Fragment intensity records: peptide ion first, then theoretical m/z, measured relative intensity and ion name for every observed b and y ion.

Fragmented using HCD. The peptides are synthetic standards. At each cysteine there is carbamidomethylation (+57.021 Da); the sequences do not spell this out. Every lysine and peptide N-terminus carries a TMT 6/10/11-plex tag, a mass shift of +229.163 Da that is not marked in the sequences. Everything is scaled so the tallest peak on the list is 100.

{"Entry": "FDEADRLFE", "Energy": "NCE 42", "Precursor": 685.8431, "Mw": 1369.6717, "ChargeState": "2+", "moz": [994.448, 879.421, 807.372, 750.378, 692.345, 679.341, 621.308, 564.314, 492.266, 482.240, 377.239, 295.129, 148.060], "int": [21, 75, 85, 41, 44, 5, 100, 69, 79, 30, 18, 21, 14], "annotation": ["y8", "y7", "b5", "y6", "b4", "y5", "b3", "y4", "b2", "b6++", "b1", "y2", "y1"]}

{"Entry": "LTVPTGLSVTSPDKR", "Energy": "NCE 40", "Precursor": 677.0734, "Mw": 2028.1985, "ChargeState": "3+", "moz": [1497.836, 1486.843, 1389.790, 1288.742, 1231.721, 1118.637, 1031.605, 998.608, 932.536, 911.576, 843.983, 831.489, 798.492, 793.459, 743.925, 741.471, 695.399, 647.404, 644.875, 559.822, 543.370, 532.377, 516.306, 466.772, 444.302, 416.248, 372.732, 343.254, 324.206, 266.692, 175.119], "int": [2, 24, 5, 6, 3, 18, 10, 13, 26, 11, 7, 15, 44, 7, 49, 14, 10, 2, 9, 13, 100, 67, 4, 9, 97, 6, 7, 72, 2, 80, 49], "annotation": ["b13", "y12", "y11", "y10", "y9", "y8", "y7", "b8", "y6", "b7", "y14++", "y5", "b6", "y13++", "y12++", "b5", "y11++", "y3", "y10++", "y8++", "b3", "y2", "y7++", "y6++", "b2", "y5++", "y4++", "b1", "y3++", "y2++", "y1"]}

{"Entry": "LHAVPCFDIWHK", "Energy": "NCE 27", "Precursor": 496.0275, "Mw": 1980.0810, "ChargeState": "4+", "moz": [1074.593, 812.498, 715.876, 699.414, 666.342, 650.419, 617.816, 585.302, 551.350, 537.800, 513.335, 480.313, 477.587, 444.564, 406.753, 376.276, 350.211, 343.254, 325.713, 276.179, 257.171, 240.660], "int": [1, 2, 2, 7, 100, 22, 10, 5, 29, 6, 12, 14, 2, 57, 4, 10, 2, 2, 23, 51, 6, 21], "annotation": ["y6", "y4", "y9++", "y3", "y8++", "b4", "y7++", "b8++", "b3", "y6++", "y2", "b2", "y9+++", "y8+++", "y4++", "y1", "y3++", "b1", "b4++", "b3++", "y2++", "b2++"]}

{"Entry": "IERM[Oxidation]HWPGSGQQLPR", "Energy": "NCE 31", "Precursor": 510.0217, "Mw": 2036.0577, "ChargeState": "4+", "moz": [1098.572, 939.501, 912.492, 842.448, 826.912, 785.426, 762.883, 698.853, 698.394, 670.343, 641.373, 626.827, 551.610, 549.789, 513.314, 508.924, 470.254, 466.238, 456.750, 447.231, 418.220, 399.213, 393.217, 388.220, 385.256, 366.862, 343.254, 321.190, 272.172, 257.161, 193.132, 175.119, 136.589], "int": [5, 7, 6, 16, 14, 13, 31, 49, 20, 16, 16, 28, 6, 77, 100, 19, 11, 18, 69, 9, 23, 8, 2, 5, 61, 15, 3, 2, 74, 2, 2, 31, 5], "annotation": ["b6", "y9", "b5", "y8", "b12++", "y7", "b11++", "b10++", "y6", "b9++", "y5", "b8++", "b12+++", "b6++", "y4", "b11+++", "y9++", "b10+++", "b5++", "b9+++", "b8+++", "b7+++", "y7++", "b4++", "y3", "b6+++", "b1", "y5++", "y2", "y4++", "y3++", "y1", "y2++"]}